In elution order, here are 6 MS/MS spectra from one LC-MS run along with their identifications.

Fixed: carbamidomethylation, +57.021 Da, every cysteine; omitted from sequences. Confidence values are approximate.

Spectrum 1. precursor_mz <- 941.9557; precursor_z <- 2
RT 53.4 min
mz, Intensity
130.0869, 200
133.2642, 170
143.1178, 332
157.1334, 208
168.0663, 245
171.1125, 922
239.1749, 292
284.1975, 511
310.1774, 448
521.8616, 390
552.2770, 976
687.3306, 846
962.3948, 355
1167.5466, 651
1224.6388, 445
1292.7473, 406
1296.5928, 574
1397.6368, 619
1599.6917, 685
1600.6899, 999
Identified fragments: y_1-NH3+ = 130.0869, a_2+ = 143.1178, b_2+ = 171.1125, b_3+ = 284.1975, y_2+ = 310.1774, y_4+ = 552.2770, y_9+ = 1167.5466, y_10+ = 1296.5928, y_11+ = 1397.6368, y_13+ = 1599.6917, y_13+ M+1 = 1600.6899
Best candidate: VAISDTEDCVQLNQYK [highly likely, 90%]
Modified residues: only the fixed ones
Chemical formula: C79H127N21O30S
Precursor neutral mass: 1881.897 Da
Order not shown by the fragments: V1-A2, S4-D5, D8-L12, N13-Q14, Y15-K16

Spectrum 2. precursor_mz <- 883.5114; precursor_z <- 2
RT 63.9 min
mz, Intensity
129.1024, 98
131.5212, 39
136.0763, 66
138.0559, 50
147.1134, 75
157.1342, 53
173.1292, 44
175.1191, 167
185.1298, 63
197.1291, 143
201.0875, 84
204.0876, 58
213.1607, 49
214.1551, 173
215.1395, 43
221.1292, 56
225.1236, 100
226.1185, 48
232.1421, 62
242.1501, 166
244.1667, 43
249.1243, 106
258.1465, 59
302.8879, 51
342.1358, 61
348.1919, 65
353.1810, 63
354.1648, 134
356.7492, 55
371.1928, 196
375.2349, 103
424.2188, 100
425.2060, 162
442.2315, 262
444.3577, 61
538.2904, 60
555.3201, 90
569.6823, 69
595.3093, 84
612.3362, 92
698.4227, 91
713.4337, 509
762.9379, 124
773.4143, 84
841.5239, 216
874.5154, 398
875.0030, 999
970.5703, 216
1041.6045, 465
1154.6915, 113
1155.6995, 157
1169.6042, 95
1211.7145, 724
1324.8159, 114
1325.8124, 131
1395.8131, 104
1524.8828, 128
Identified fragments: int AL-CO = 157.1342, y_1+ = 175.1191, int AL = 185.1298, int EA = 201.0875, int LV = 213.1607, a_2+ = 214.1551, b_2-NH3+ = 225.1236, int PQ = 226.1185, b_2+ = 242.1501, int EK = 258.1465, b_3-H2O+ = 353.1810, b_3-NH3+ = 354.1648, b_3+ = 371.1928, y_3+ = 375.2349, b_4-H2O+ = 424.2188, b_4-NH3+ = 425.2060, b_4+ = 442.2315, b_5-NH3+ = 538.2904, b_5+ = 555.3201, b_6-NH3+ = 595.3093, b_6+ = 612.3362, y_13++ = 698.4227, y_6+ = 713.4337, y_14++ = 762.9379, y_7+ = 841.5239, precursor-H2O++ = 874.5154, precursor-NH3++ = 875.0030, y_8+ = 970.5703, y_9+ = 1041.6045, y_10+ = 1154.6915, y_10+ M+1 = 1155.6995, y_11+ = 1211.7145, y_12+ = 1324.8159, y_12+ M+1 = 1325.8124, y_13+ = 1395.8131, y_14+ = 1524.8828
Best candidate: QLEALGLAEKPQLVTR [almost certain, 99%]
Modified residues: none
Chemical formula: C78H136N22O24
Precursor neutral mass: 1765.008 Da
Order not shown by the fragments: Q1-L2, P11-L13, V14-T15

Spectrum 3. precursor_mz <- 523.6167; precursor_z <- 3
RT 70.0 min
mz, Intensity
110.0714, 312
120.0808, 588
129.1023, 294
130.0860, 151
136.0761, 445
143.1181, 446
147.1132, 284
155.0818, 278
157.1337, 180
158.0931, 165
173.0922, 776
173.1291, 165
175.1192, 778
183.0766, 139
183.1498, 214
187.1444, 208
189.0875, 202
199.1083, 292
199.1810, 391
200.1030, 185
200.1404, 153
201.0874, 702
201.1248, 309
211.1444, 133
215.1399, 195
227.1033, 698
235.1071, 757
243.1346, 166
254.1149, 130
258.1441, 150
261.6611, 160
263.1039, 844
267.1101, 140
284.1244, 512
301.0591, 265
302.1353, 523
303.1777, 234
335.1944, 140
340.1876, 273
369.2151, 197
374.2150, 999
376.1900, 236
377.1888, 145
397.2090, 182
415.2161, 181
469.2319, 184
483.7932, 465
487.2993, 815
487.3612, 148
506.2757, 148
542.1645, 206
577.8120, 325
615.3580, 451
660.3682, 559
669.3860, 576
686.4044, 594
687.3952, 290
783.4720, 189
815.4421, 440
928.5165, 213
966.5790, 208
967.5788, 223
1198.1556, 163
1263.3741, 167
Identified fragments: y_1-NH3+ = 158.0931, a_2+ = 173.0922, y_1+ = 175.1192, b_2-H2O+ = 183.0766, b_2+ = 201.0874, b_3-H2O+ = 284.1244, b_3+ = 302.1353, y_2+ = 303.1777, int LPE = 340.1876, y_3+ = 374.2150, b_4-H2O+ = 397.2090, b_4+ = 415.2161, int PEIE = 469.2319, y_4+ = 487.2993, y_10++ = 577.8120, y_5+ = 615.3580, y_7+ = 815.4421, y_8+ = 928.5165
Best candidate: AETLPEIEAQLAQR [almost certain, 99%]
Modified residues: none
Chemical formula: C67H113N19O24
Precursor neutral mass: 1567.828 Da
Order not shown by the fragments: A1-E2, P5-E6, E8-A9

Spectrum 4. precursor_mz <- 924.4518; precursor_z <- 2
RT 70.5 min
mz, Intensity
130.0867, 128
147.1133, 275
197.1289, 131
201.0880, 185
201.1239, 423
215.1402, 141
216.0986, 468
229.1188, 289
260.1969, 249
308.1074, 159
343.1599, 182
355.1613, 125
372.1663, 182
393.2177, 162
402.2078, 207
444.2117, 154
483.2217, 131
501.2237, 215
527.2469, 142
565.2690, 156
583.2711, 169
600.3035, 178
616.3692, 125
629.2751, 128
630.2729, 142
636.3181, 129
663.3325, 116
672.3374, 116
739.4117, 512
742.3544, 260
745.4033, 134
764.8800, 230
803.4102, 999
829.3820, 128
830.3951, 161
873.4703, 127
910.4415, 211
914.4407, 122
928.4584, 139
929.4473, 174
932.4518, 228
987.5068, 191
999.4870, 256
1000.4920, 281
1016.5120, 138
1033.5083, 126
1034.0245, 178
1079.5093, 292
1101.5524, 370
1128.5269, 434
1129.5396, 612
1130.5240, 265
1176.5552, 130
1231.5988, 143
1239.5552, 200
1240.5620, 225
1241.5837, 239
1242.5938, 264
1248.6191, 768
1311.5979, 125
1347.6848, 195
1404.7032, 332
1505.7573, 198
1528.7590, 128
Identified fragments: y_1-NH3+ = 130.0867, y_1+ = 147.1133, a_2+ = 201.1239, b_2+ = 229.1188, y_2+ = 260.1969, b_3+ = 343.1599, b_4+ = 444.2117, b_5-H2O+ = 483.2217, b_5+ = 501.2237, b_6-NH3+ = 583.2711, b_6+ = 600.3035, y_5+ = 616.3692, y_6+ = 745.4033, y_7+ = 873.4703, y_8+ = 987.5068, y_9+ = 1101.5524, y_10-NH3+ = 1231.5988, y_10+ = 1248.6191, y_11+ = 1347.6848, y_12+ = 1404.7032, y_13+ = 1505.7573
Best candidate: DLNTGVFNNQENEILK [highly likely, 90%]
Modified residues: none
Chemical formula: C79H126N22O29
Precursor neutral mass: 1846.889 Da
Order not shown by the fragments: D1-L2, N12-I14

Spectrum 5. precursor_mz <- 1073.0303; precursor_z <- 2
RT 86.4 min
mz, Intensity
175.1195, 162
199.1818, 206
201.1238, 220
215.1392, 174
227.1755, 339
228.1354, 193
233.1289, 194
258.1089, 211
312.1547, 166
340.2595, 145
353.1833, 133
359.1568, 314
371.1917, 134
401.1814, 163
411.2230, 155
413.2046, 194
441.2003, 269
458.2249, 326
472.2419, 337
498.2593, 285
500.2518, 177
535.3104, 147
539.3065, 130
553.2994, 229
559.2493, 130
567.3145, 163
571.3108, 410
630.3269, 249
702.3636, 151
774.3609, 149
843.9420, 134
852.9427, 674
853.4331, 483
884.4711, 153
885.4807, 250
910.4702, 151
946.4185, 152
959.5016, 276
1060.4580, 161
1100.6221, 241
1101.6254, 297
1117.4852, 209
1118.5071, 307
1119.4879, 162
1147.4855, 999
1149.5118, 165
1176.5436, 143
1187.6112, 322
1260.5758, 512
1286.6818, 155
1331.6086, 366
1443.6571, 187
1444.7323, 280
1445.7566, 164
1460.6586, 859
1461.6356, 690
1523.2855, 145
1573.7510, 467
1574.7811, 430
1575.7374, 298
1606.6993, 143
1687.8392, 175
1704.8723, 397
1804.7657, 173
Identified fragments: b_2+ = 201.1238, b_3-H2O+ = 312.1547, int EQL-H2O = 353.1833, int TEQ = 359.1568, int EQL = 371.1917, y_3+ = 411.2230, b_4-NH3+ = 441.2003, b_4+ = 458.2249, int TEQL = 472.2419, y_4+ = 498.2593, b_5-H2O+ = 553.2994, b_5+ = 571.3108, y_6+ = 774.3609, b_8+ = 884.4711, b_8+ M+1 = 885.4807, y_8+ = 946.4185, y_9+ = 1060.4580, y_10+ = 1147.4855, y_11+ = 1260.5758, y_12+ = 1331.6086, y_13+ = 1460.6586, y_14+ = 1573.7510
Best candidate: VTEQLIEAISNGDFESYTK at M+1 [highly likely, 90%]
Modified residues: none
Chemical formula: C94H146N22O35
Precursor neutral mass: 2144.046 Da (M+1 peak)
Order not shown by the fragments: V1-T2, E3-Q4, G12-D13, F14-E15, Y17-K19

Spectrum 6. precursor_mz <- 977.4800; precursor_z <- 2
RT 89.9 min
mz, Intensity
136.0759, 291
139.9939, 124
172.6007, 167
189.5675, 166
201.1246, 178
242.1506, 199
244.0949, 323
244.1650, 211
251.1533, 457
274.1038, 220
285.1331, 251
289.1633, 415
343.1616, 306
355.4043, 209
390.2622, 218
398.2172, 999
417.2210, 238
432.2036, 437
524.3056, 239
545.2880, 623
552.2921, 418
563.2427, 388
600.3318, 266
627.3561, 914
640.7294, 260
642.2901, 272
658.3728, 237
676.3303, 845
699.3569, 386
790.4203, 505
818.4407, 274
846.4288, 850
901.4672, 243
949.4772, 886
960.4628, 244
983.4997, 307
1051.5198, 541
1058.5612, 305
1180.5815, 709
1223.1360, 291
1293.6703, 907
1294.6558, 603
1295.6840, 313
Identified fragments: imm Y = 136.0759, y_3+ = 289.1633, y_4+ = 417.2210, y_6+ = 627.3561, y_7+ = 790.4203, y_9+ = 1051.5198, y_10+ = 1180.5815, y_11+ = 1293.6703
Best candidate: SSCVNILENFYPLQGGR [highly likely, 90%]
Modified residues: only the fixed ones
Chemical formula: C85H132N24O27S
Precursor neutral mass: 1952.945 Da
Order not shown by the fragments: S1-I6, N9-F10, P12-L13, G15-R17

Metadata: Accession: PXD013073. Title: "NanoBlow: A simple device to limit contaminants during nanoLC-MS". Sample: Mus musculus. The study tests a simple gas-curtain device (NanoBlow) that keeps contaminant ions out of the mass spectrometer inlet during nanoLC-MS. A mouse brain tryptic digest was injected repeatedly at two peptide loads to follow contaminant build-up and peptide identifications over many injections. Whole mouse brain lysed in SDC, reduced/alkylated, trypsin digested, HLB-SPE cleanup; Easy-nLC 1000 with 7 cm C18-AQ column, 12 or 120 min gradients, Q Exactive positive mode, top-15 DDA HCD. Sample details: material: brain tryptic digest; dose: 100 ng peptide injected. The digesting enzyme was trypsin. Fragmentation by HCD; spectra measured on Q Exactive.